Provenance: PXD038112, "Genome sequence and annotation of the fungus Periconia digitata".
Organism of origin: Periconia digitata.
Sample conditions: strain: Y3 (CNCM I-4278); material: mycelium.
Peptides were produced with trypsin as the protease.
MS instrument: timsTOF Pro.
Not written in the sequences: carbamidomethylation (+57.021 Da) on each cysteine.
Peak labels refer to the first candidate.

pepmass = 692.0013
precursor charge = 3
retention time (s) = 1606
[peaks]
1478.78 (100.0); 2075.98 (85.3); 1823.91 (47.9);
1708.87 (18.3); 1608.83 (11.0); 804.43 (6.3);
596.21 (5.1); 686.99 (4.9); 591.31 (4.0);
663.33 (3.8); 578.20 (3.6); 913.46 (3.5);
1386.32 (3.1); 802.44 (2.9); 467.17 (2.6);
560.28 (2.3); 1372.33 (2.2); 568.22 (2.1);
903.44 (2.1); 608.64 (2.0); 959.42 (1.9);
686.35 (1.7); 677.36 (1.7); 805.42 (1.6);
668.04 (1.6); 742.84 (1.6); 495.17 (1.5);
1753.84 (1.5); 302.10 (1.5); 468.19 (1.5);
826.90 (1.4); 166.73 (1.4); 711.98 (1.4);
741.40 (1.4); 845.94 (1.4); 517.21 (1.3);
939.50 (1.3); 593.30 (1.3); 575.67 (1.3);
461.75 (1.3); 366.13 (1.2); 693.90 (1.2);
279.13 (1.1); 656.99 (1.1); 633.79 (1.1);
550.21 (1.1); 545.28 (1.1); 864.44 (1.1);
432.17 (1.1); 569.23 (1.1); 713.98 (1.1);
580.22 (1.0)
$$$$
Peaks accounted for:
- y8, 802.44
- y9 +H, 939.50
- y11++ +LE, 591.31
- y14 +PSI, 1478.78
- y15++ +E, 804.43
- y16 +T, 1708.87
- y17 +D, 1823.91
- y17+++, 608.64
- b3 +SYD, 366.13
- b4 +T, 467.17
- b5 +E, 596.21
- y16-H2O++, 845.94
- y17-H2O++, 903.44
- b5-H2O, 578.20
- b15-H2O++, 826.90
- int. PSILEH, 677.36
ID: SYDTEPSILEHPITSSAAR
Chance of being right: 90%
Elemental formula: C89H140N24O33 | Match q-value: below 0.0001 | Source protein: Uncharacterized protein (PDIGIT_LOCUS11551, A0A9W4UKQ1) | Residues: 69-87